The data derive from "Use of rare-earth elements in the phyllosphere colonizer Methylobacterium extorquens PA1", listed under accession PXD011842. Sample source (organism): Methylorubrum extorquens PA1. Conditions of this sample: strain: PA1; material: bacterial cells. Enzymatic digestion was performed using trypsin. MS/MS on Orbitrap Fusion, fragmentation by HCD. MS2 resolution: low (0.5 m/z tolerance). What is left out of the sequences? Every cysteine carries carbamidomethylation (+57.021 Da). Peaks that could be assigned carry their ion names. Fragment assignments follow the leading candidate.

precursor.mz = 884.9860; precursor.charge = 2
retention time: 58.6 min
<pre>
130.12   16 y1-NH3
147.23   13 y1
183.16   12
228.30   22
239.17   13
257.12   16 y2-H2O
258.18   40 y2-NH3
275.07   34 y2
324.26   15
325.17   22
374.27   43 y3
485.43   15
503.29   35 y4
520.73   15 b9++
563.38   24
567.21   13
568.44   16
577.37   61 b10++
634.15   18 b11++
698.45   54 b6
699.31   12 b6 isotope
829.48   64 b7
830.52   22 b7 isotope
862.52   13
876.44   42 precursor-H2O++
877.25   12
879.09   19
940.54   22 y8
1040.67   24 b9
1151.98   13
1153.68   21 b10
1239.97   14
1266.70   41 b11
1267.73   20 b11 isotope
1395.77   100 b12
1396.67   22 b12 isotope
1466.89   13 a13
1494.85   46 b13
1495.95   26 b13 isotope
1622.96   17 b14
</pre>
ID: IREVAEMPNLIEVQK
Posterior probability: 99%
PTMs: none
Calculated monoisotopic mass: 1767.9553 Da
Share of listed intensity explained: 79%
Bond coverage: 8 of 14
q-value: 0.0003
Source protein: DNA-directed RNA polymerase subunit beta (rpoB, A9W8N8)
Protein positions: 18-32
Neutral mass: 1767.957 Da
Order not shown by the fragments: I1-E6, P8-N9